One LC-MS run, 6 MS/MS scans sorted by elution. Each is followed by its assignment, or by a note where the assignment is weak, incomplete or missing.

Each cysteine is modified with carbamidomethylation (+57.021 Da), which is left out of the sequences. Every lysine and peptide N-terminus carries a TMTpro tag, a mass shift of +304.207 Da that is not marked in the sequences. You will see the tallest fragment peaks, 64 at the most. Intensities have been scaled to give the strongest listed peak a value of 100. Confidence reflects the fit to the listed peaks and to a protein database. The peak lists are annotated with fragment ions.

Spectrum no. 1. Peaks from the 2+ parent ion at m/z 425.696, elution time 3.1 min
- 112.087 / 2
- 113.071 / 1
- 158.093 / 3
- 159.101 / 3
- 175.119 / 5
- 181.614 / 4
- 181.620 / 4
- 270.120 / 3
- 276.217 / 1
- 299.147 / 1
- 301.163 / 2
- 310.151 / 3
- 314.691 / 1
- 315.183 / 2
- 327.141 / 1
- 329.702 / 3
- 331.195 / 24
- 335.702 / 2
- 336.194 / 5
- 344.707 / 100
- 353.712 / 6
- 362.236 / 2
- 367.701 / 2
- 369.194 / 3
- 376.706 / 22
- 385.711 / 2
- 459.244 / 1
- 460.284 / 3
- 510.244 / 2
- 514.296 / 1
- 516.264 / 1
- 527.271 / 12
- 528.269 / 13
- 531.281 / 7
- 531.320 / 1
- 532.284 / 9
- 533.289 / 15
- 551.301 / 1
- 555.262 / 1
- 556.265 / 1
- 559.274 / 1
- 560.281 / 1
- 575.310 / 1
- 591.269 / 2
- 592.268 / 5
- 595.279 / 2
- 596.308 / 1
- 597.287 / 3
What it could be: not identified

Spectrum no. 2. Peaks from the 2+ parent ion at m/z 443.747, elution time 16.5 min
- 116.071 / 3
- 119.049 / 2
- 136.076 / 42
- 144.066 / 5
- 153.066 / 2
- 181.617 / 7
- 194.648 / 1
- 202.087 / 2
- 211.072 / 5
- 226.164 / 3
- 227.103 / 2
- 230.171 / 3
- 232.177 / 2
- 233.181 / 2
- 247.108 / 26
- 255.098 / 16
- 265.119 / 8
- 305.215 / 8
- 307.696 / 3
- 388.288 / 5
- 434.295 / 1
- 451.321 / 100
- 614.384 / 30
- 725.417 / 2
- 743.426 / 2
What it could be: no peptide assigned

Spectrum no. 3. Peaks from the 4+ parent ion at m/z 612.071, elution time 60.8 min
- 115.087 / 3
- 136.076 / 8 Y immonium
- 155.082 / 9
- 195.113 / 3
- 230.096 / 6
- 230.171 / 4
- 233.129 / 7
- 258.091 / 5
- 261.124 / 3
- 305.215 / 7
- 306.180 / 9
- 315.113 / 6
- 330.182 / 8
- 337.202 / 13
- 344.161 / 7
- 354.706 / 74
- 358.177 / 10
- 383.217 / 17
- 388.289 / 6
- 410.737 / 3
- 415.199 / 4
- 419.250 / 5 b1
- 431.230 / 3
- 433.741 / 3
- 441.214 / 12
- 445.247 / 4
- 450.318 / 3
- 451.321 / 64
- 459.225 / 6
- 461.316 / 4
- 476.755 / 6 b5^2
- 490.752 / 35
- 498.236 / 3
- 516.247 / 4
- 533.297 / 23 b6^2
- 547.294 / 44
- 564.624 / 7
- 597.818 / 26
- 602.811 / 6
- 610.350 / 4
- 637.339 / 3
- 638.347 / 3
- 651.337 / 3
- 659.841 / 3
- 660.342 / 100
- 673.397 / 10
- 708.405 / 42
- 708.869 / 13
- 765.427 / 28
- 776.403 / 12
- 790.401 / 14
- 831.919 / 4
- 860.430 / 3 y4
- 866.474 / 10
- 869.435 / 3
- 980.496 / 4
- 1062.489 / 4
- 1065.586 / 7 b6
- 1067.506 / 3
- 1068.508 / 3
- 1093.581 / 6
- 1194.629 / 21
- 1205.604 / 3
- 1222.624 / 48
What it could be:
1. NRFTELYVEELES(+79.97)K (confidence 0.50)
2. anything else (confidence 0.50)

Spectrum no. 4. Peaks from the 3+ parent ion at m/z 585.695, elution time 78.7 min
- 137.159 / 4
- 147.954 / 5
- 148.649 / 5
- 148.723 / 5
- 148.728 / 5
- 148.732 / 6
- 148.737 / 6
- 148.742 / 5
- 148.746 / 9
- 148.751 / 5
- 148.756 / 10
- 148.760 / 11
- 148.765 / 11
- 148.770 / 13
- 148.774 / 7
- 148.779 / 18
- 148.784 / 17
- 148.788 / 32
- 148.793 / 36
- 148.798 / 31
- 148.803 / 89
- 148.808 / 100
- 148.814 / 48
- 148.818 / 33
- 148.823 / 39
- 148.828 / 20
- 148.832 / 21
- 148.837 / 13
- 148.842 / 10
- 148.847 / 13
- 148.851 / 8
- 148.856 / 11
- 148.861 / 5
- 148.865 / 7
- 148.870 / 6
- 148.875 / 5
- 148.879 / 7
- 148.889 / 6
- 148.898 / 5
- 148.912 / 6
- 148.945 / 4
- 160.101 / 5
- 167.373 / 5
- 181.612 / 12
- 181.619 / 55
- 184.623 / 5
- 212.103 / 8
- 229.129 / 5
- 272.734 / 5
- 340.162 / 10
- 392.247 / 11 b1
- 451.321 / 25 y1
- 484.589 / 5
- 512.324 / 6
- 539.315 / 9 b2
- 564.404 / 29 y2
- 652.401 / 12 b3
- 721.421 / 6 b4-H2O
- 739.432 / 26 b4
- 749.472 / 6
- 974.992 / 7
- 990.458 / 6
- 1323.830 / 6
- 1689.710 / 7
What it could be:
1. SFLSPNQILK (confidence 0.85)
2. anything else (confidence 0.15)

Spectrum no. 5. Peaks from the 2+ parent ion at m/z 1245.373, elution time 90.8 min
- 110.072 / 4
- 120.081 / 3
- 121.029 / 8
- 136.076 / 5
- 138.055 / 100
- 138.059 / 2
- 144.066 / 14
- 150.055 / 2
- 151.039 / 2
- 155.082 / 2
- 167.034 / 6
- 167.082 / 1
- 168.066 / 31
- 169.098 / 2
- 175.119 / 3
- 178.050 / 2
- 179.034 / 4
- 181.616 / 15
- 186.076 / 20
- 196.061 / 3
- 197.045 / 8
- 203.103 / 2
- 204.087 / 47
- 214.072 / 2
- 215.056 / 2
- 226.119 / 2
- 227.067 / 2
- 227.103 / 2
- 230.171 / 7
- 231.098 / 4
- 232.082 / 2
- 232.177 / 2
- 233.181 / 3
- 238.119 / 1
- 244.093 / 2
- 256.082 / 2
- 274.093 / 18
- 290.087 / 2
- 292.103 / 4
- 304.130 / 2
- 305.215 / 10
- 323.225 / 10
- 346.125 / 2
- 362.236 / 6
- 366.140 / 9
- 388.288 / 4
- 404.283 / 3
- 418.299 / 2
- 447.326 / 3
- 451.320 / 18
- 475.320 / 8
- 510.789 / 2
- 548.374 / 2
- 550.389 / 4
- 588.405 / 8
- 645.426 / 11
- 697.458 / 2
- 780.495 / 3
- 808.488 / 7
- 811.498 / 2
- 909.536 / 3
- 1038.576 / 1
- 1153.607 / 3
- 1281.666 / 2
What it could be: no reliable match

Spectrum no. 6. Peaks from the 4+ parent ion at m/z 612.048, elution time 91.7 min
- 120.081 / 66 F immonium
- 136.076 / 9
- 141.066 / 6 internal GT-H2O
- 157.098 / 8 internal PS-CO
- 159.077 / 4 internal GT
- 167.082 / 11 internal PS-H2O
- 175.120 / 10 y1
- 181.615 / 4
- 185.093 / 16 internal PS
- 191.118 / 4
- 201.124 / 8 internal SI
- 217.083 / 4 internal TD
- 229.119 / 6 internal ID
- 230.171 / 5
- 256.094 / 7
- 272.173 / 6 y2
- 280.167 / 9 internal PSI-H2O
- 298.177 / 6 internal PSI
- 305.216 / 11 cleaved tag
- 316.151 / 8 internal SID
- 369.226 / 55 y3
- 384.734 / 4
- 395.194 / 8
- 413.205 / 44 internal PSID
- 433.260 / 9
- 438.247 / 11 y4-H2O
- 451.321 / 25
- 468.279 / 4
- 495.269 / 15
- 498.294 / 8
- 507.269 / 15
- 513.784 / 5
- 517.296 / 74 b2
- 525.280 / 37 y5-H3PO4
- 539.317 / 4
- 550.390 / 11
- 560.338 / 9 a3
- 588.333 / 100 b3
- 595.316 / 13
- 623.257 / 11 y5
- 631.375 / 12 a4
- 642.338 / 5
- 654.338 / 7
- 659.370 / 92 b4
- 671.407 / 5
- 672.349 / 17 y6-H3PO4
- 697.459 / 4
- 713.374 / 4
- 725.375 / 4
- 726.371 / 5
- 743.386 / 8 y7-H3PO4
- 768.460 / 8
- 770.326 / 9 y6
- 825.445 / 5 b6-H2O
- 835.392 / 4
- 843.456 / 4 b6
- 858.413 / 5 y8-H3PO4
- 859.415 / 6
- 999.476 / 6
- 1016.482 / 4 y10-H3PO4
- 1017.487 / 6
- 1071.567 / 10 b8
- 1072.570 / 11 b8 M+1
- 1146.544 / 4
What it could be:
1. PDAAPSIDLFGTDAFS(+79.97)SPPR (confidence 0.90)

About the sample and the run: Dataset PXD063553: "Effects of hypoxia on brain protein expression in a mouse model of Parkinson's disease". Sample species: Mus musculus. Experimental condition: strain: C57BL/6J; material: substantia nigra; extract: phosphopeptide enrichment (Fe-NTA); method: TMTpro multiplex, Orbitrap LC-MS/MS; mixed conditions: alpha-synuclein monomer or preformed fibril injection, normoxia (21% oxygen) or hypoxia (11% oxygen). Enzymatic digestion was performed using trypsin. MS2 fragmentation method: HCD.